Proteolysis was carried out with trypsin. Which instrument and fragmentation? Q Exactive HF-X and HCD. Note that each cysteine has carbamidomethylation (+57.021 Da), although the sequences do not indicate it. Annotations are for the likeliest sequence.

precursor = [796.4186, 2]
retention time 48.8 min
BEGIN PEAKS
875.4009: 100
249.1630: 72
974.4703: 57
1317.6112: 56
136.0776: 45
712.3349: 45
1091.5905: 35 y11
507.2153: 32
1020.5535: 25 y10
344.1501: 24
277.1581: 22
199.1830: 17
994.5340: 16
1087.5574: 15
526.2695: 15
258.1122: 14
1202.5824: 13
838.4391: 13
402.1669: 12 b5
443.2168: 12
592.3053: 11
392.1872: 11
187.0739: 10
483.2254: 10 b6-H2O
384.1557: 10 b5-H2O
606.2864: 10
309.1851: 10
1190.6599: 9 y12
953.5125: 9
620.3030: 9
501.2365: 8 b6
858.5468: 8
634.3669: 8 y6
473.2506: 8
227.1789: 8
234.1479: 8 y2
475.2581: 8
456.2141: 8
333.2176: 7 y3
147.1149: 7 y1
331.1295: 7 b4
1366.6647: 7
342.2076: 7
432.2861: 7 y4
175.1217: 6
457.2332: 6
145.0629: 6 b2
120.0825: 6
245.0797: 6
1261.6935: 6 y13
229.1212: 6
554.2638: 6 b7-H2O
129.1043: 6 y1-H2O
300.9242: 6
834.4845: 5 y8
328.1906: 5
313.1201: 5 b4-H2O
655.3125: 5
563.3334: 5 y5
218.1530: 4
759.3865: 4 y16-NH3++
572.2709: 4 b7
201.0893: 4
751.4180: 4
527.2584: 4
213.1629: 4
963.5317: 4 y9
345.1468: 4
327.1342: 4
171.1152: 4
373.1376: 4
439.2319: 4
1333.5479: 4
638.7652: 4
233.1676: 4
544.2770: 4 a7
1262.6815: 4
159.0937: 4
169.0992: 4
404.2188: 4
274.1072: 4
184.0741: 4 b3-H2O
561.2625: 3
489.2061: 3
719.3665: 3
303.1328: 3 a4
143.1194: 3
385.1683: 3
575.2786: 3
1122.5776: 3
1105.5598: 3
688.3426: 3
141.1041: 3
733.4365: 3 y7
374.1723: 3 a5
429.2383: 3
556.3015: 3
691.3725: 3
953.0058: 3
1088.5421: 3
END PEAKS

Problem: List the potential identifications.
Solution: GSGEAVAGETVAMVVSK
Chance of being right: 0.99
Another precursor seems to contribute: YIDDLVYGESYTR [z=2] - 175.1217 [y1], 277.1581 [b2], 392.1872 [b3], 507.2153 [b4], 526.2695 [y4], 620.3030 [b5], 655.3125 [y5], 712.3349 [y6], 719.3665 [b6], 875.4009 [y7], 974.4703 [y8], 1087.5574 [y9], 1202.5824 [y10], 1317.6112 [y11]